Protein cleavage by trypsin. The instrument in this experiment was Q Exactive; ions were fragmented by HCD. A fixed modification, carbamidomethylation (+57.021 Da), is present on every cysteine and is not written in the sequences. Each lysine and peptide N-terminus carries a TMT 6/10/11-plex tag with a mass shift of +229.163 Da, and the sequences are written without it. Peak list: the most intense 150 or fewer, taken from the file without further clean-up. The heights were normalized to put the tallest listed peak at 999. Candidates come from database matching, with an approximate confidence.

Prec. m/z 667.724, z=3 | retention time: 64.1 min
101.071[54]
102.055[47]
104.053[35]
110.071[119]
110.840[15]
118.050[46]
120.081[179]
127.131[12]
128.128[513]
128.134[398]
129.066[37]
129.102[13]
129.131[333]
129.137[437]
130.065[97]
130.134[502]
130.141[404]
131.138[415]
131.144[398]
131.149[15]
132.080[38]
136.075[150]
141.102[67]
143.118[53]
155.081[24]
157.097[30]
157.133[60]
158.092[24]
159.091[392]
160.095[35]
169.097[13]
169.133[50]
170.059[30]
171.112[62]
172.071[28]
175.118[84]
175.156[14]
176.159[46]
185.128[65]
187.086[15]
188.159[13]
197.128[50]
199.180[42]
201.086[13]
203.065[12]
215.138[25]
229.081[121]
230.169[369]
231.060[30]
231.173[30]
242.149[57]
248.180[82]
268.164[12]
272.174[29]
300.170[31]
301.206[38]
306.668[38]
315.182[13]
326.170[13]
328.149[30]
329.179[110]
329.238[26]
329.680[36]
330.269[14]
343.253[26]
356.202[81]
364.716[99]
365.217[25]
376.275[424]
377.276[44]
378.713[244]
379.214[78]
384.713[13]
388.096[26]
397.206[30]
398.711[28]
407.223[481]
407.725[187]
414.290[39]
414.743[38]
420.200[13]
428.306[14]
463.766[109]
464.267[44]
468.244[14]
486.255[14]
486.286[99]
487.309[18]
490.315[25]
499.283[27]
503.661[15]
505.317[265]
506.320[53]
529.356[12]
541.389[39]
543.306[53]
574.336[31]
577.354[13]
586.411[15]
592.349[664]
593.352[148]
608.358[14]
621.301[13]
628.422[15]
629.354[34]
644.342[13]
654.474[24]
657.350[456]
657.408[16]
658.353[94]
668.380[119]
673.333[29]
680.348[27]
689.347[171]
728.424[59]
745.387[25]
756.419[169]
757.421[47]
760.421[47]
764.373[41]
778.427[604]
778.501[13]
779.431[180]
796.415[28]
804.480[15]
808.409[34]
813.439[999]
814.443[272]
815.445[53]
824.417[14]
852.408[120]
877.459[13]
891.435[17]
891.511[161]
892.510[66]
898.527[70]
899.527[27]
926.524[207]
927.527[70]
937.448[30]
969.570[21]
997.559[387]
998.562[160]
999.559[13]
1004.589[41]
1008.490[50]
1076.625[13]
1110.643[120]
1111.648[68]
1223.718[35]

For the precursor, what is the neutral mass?
Applying (m/z − 1.00728) × 3 yields 2000.150 Da.

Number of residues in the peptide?
Number of residues: 15.

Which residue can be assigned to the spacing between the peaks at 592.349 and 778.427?
Subtraction gives 186.078, which matches the residue mass of tryptophan (W) (186.079).

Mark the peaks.
101.071 [imm Q] | 102.055 [imm E] | 127.131 [tag reporter] | 128.128 [tag reporter] | 128.134 [tag reporter] | 129.102 [VG-28 internal] | 129.131 [tag reporter] | 129.137 [tag reporter] | 130.134 [tag reporter] | 130.141 [tag reporter] | 131.138 [tag reporter] | 131.144 [tag reporter] | 131.149 [tag reporter] | 143.118 [GL-28 internal] | 157.097 [VG internal] | 157.133 [LA-28 internal] | 159.091 [imm W] | 160.095 [imm W iso1] | 171.112 [GL internal] | 172.071 [GN internal] | 185.128 [LA internal] | 230.169 [tag ion] | 231.173 [tag ion iso1] | 242.149 [GLA internal] | 272.174 [LW-28 internal] | 300.170 [LW internal] | 301.206 [b1] | 376.275 [y1] | 377.276 [y1 iso1] | 486.286 [b3] | 487.309 [y2-18] | 505.317 [y2] | 506.320 [y2 iso1] | 543.306 [b4] | 574.336 [y3-18] | 592.349 [y3] | 593.352 [y3 iso1] | 629.354 [a5] | 657.350 [b5] | 658.353 [b5 iso1] | 728.424 [a6] | 756.419 [b6] | 757.421 [b6 iso1] | 760.421 [y4-18] | 778.427 [y4] | 779.431 [y4 iso1] | 796.415 [b7-17] | 813.439 [b7] | 814.443 [b7 iso1] | 815.445 [b7 iso2] | 891.511 [y5] | 892.510 [y5 iso1] | 898.527 [a8] | 899.527 [a8 iso1] | 926.524 [b8] | 927.527 [b8 iso1] | 969.570 [a9] | 997.559 [b9] | 998.562 [b9 iso1] | 999.559 [b9 iso2] | 1004.589 [y6] | 1110.643 [b10] | 1111.648 [b10 iso1] | 1223.718 [b11]

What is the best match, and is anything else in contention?
AGQGNVGLALLWSEK (0.99)

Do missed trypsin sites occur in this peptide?
Zero missed sites.

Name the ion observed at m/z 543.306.
The annotation at m/z 543.306 is b4, which stands for the first 4 residues (AGQG), charge 1+.

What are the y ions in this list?
y1, y2, y3, y4, y5 and y6.